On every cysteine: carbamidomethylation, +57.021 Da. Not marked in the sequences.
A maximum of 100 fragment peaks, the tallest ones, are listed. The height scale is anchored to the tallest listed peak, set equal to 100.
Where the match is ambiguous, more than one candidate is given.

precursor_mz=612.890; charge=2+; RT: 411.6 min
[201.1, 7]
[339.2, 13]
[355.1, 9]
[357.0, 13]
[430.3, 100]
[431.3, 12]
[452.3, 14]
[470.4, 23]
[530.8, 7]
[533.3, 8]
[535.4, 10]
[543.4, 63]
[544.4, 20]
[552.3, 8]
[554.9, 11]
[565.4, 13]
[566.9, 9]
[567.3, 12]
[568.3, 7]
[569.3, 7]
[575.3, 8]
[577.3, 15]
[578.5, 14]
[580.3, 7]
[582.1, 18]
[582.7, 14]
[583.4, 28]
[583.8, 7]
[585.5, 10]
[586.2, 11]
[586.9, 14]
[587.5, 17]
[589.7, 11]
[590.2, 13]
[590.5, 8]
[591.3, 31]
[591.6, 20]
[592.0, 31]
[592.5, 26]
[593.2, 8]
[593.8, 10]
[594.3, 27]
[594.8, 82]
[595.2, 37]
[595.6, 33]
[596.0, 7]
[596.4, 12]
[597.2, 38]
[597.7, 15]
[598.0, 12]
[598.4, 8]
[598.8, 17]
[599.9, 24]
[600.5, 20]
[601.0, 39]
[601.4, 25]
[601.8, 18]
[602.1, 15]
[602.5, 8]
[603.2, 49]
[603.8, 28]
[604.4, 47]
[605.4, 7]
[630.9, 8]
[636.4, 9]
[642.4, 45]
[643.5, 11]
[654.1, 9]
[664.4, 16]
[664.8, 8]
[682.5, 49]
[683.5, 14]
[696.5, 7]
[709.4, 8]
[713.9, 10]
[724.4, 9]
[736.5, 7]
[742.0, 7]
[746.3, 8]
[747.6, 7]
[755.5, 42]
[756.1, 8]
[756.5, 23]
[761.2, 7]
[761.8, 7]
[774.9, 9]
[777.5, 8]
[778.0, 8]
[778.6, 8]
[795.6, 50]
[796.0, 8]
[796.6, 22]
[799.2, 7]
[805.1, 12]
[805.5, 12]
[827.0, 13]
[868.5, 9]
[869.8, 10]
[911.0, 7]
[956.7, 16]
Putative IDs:
1) VGLSLLVLPWK: 0.99
Intensity explained: 29%
Order not shown by the fragments: V1-L5, P9-K11
Assigned peaks:
339.2: b4-18
430.3: y3
431.3: y3 isotope
452.3: b5-18
470.4: b5
543.4: y4
544.4: y4 isotope
565.4: b6-18
583.4: b6
642.4: y5
643.5: y5 isotope
682.5: b7
683.5: b7 isotope
755.5: y6
777.5: b8-18
778.6: b8-17
795.6: b8

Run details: Peptides were produced with trypsin as the protease. For these measurements the instrument was Orbitrap Fusion. Fragment masses are of low resolution, good to about 0.5 m/z.